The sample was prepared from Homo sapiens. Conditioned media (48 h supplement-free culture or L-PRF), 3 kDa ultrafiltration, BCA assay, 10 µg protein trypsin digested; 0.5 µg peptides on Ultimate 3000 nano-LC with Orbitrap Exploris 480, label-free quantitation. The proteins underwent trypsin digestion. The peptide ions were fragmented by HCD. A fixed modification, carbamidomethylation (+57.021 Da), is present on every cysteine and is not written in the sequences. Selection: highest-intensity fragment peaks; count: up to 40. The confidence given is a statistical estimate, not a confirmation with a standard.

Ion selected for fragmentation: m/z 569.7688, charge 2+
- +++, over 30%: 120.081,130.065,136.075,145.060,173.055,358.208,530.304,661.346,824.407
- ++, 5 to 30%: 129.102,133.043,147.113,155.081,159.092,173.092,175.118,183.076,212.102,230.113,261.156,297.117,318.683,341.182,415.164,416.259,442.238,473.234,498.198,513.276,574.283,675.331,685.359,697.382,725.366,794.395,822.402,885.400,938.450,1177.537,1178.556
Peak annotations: 175.118 (y(1) +R) | 416.259 (y(3) +LQ) | 530.304 (y(4) +N) | 661.346 (y(5) +M) | 824.407 (y(6) +Y) | 938.450 (y(7) +N) | 513.276 (y(4)-NH3) | 183.076 (b(2)-H2O) | 297.117 (b(3)-H2O) | 173.092 (a(2)) | 136.075 (Imm-Y)
Candidate sequences:
  EANYMNLQR 0.99
Elemental formula: C47H75N15O16S
Theoretical neutral mass: 1137.5237 Da
Explained intensity: 33%
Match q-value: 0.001
Species: Homo sapiens
Measured neutral mass: 1137.523 Da
Termini: one end was not made by the enzyme